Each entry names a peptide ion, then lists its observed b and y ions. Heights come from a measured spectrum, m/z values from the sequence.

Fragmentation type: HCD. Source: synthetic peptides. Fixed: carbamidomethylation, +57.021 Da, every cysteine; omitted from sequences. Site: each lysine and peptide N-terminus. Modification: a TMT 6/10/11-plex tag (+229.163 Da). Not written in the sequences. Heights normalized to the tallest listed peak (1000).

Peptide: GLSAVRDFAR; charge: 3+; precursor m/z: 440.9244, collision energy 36
175.12 (950) (y1)
246.16 (130) (y2)
287.19 (180) (b1)
332.68 (30) (y5++)
382.21 (40) (y6++)
393.22 (800) (y3)
400.28 (370) (b2)
407.26 (110) (b6++)
417.73 (40) (y7++)
461.25 (90) (y8++)
464.77 (860) (b7++)
487.31 (760) (b3)
508.25 (520) (y4)
517.79 (70) (y9++)
538.31 (310) (b8++)
558.34 (1000) (b4)
573.83 (290) (b9++)
657.41 (160) (b5)
921.49 (20) (y8)

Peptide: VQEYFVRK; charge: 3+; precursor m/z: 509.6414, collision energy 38
266.69 (20) (y2++)
316.23 (60) (y3++)
329.24 (260) (b1)
376.28 (510) (y1)
389.76 (50) (y4++)
457.30 (310) (b2)
471.29 (670) (y5++)
532.38 (20) (y2)
535.81 (60) (y6++)
576.32 (80) (b7++)
586.34 (1000) (b3)
599.84 (320) (y7++)
631.45 (20) (y3)
749.40 (350) (b4)
778.51 (20) (y4)
896.47 (160) (b5)
941.58 (20) (y5)
995.54 (40) (b6)
1070.62 (10) (y6)
1198.68 (30) (y7)

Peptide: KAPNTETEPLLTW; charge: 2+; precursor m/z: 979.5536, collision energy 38
205.10 (150) (y1)
306.14 (170) (y2)
550.33 (450) (b6++)
587.43 (280) (b1)
600.85 (410) (b7++)
629.37 (50) (y5)
658.47 (240) (b2)
665.37 (1000) (b8++)
713.90 (580) (b9++)
770.44 (170) (b10++)
826.98 (20) (b11++)
869.56 (40) (b4)
970.61 (20) (b5)
1099.65 (90) (b6)
1200.70 (50) (b7)
1329.74 (130) (b8)
1539.88 (10) (b10)

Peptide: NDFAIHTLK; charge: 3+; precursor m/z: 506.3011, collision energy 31
344.21 (20) (b1)
364.24 (430) (y4++)
376.28 (390) (y1)
420.78 (30) (y5++)
459.24 (280) (b2)
464.25 (280) (b6++)
489.36 (550) (y2)
514.77 (170) (b7++)
529.83 (70) (y7++)
571.31 (30) (b8++)
590.41 (990) (y3)
606.31 (210) (b3)
677.35 (980) (b4)
727.47 (240) (y4)
790.43 (1000) (b5)
840.55 (20) (y5)
927.49 (20) (b6)

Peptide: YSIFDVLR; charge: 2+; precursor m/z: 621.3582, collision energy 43
175.12 (1000) (y1)
288.20 (100) (y2)
387.27 (870) (y3)
393.23 (240) (b1)
480.27 (330) (b2)
502.30 (50) (y4)
593.35 (310) (b3)
649.37 (40) (y5)
740.42 (90) (b4)
762.45 (30) (y6)
849.48 (110) (y7)
855.45 (740) (b5)
954.51 (70) (b6)

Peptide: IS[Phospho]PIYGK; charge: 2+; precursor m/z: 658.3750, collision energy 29
343.25 (310) (b1)
376.28 (120) (y1)
433.30 (230) (y2)
510.25 (440) (b2)
596.36 (240) (y3)
709.44 (20) (y4)
720.39 (50) (b4)
806.50 (1000) (y5)
883.45 (40) (b5)
940.47 (10) (b6)
973.50 (20) (y6)

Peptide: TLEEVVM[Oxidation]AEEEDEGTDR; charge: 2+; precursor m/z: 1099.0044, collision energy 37
175.12 (820) (y1)
290.15 (100) (y2)
331.22 (650) (b1)
391.19 (30) (y3)
444.30 (320) (b2)
448.22 (430) (y4)
573.34 (620) (b3)
577.26 (720) (y5)
692.28 (150) (y6)
702.39 (1000) (b4)
801.46 (480) (b5)
821.33 (110) (y7)
900.52 (210) (b6)
950.37 (90) (y8)
1079.41 (30) (y9)
1150.45 (110) (y10)

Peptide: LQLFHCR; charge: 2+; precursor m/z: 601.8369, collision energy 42
175.12 (480) (y1)
335.15 (160) (y2)
343.25 (510) (b1)
471.31 (1000) (b2)
472.21 (90) (y3)
584.40 (490) (b3)
619.28 (50) (y4)
731.47 (190) (b4)
860.42 (50) (y6)